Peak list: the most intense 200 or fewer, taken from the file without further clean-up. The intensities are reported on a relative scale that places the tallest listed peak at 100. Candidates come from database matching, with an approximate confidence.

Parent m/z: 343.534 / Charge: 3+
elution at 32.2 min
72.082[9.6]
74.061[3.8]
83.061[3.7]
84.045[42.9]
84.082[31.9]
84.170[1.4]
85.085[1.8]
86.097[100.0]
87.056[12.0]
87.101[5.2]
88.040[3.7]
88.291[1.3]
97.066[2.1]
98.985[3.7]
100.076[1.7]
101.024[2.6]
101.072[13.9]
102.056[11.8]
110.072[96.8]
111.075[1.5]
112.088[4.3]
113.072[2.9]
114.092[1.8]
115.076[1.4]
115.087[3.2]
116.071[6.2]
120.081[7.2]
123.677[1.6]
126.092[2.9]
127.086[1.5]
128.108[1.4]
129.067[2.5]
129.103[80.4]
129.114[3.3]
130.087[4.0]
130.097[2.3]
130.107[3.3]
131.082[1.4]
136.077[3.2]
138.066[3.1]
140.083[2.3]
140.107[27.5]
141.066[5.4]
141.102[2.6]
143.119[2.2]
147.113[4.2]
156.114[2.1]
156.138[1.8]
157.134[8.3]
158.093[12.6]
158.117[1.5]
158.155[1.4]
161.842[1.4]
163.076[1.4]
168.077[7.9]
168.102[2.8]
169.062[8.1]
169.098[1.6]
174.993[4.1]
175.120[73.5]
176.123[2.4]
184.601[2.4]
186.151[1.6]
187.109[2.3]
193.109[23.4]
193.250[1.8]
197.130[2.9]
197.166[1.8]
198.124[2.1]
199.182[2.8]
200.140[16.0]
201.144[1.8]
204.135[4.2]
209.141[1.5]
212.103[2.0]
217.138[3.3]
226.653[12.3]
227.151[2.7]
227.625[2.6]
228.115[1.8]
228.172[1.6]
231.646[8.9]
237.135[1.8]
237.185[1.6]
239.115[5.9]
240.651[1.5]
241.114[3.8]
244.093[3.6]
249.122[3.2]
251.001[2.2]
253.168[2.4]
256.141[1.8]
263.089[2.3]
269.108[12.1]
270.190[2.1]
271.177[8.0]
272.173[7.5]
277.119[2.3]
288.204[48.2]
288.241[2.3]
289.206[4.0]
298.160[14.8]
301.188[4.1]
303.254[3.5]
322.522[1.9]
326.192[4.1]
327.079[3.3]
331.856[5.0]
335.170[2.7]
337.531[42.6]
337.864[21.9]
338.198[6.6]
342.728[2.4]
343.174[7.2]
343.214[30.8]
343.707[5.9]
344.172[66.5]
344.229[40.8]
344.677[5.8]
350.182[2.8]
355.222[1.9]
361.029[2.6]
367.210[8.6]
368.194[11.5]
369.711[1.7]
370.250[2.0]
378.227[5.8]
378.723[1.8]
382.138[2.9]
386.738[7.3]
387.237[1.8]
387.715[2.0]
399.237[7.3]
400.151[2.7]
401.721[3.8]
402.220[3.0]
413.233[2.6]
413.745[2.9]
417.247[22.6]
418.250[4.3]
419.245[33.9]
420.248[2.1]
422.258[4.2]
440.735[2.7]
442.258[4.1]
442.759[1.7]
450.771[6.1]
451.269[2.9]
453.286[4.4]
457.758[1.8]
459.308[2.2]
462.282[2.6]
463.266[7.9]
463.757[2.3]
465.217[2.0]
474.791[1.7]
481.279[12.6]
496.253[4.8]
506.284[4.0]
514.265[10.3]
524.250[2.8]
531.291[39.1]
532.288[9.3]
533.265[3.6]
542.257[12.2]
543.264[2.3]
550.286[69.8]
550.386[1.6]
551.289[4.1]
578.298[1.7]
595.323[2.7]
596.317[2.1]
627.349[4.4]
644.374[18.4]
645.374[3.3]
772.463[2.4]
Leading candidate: QGAKINEIR
Conf.: very strong, 99%
Monoisotopic mass: 1027.5774 Da
Bond coverage: 8 of 8
Protein: Poly(rC)-binding protein 2 (PCBP2, Q15366)
Protein positions: 306-314
Taxon: Homo sapiens
Observed mass: 1027.580 Da
Residues whose order the peaks leave open: none
Marked peaks:
- 175.120: y1
- 288.204: y2
- 417.247: y3
- 531.291: y4
- 644.374: y5
- 772.463: y6
- 386.738: y6 2+
- 422.258: y7 2+
- 450.771: y8 2+
- 271.177: y2-NH3
- 399.237: y3-H2O
- 514.265: y4-NH3
- 627.349: y5-NH3
- 378.227: y6-NH3 2+
- 413.745: y7-NH3 2+
- 442.258: y8-NH3 2+
- 168.077: b2-H2O
- 169.062: b2-NH3
- 239.115: b3-H2O
- 367.210: b4-H2O
- 368.194: b4-NH3
- 184.601: b4-NH3 2+
- 481.279: b5-NH3
- 240.651: b5-H2O 2+
- 595.323: b6-NH3
- 101.072: a1
- 158.093: a2
- 337.531: p-H2O 3+
- 129.067: int GA
- 200.140: int AK
- 244.093: int NE
- 84.045: Imm-E-H2O
- 84.082: Imm-K-NH3
- 86.097: Imm-L/I
- 87.056: Imm-N
- 102.056: Imm-E
- 112.088: Imm-R-NH3
- 129.114: Imm-R
- 85.085: Imm-K-NH3 isotope
- 87.101: Imm-L/I isotope
- 176.123: y1 isotope
- 201.144: int AK isotope
- 289.206: y2 isotope
- 337.864: p-H2O 3+ isotope
- 338.198: p-H2O 3+ 2nd isotope
- 387.237: y6 2+ isotope
- 418.250: y3 isotope
- 442.759: y8-NH3 2+ isotope
- 451.269: y8 2+ isotope
- 645.374: y5 isotope

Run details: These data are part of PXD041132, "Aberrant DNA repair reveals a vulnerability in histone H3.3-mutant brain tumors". organism=Homo sapiens. Total extracts run on SDS-PAGE; histone and SNAP-H3.3 bands excised, propionylated, trypsin digested, C8 StageTip cleaned; C18 nanoLC 50-min gradient, Q Exactive HF DDA top10. Experimental condition: strain: U2OS; material: cells (histone gel bands from total extract). Proteins were cut into peptides with trypsin. Acquisition: HCD on Q Exactive HF.